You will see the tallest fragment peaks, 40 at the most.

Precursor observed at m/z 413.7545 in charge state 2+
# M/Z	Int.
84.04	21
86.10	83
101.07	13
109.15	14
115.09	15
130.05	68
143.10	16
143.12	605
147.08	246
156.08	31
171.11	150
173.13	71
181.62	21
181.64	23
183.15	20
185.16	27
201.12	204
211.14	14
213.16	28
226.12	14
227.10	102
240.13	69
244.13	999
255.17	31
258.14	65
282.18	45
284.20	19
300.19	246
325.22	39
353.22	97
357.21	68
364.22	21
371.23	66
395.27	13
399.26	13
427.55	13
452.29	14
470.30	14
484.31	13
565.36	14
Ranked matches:
1) AVSLVLPQ [99%]
Modifications: none
Calculated mass: 825.4960 Da
Precursor mass error: -1.9 ppm
Intensity explained: 92%
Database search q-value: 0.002
Observed mass: 825.494 Da
Peptide ends: one end was not made by the enzyme
Stretches of unproven order: A1-V2
Fragment annotation: 84.04 = imm. Q-NH3; 86.10 = imm. L/I; 101.07 = imm. Q; 130.05 = y1-NH3+; 143.12 = a2+; 147.08 = y1+; 171.11 = b2+; 173.13 = int. SL-CO; 183.15 = int. LP-CO; 185.16 = int. LV-CO; 201.12 = int. SL; 211.14 = int. LP; 213.16 = int. LV; 226.12 = y2-H2O+; 227.10 = y2-NH3+; 240.13 = b3-H2O+; 244.13 = y2+; 258.14 = b3+; 282.18 = int. VSL-H2O; 300.19 = int. VSL; 353.22 = b4-H2O+; 357.21 = y3+; 371.23 = b4+; 399.26 = int. VSLV; 452.29 = b5-H2O+; 470.30 = b5+

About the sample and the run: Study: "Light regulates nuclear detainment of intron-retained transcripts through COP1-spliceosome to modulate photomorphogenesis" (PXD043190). Species of origin: Arabidopsis thaliana. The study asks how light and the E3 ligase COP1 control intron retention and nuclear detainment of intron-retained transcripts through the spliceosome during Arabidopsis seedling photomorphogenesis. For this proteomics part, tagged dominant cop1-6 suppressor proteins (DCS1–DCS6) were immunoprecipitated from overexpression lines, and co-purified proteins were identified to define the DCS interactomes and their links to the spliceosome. Conditions of this sample: genotype: DCS2 overexpression (YFP tag); treatment: immunoprecipitation bait DCS2 (YFP tag). The protease used was trypsin. Fragment spectra were generated by HCD and measured on Orbitrap Fusion.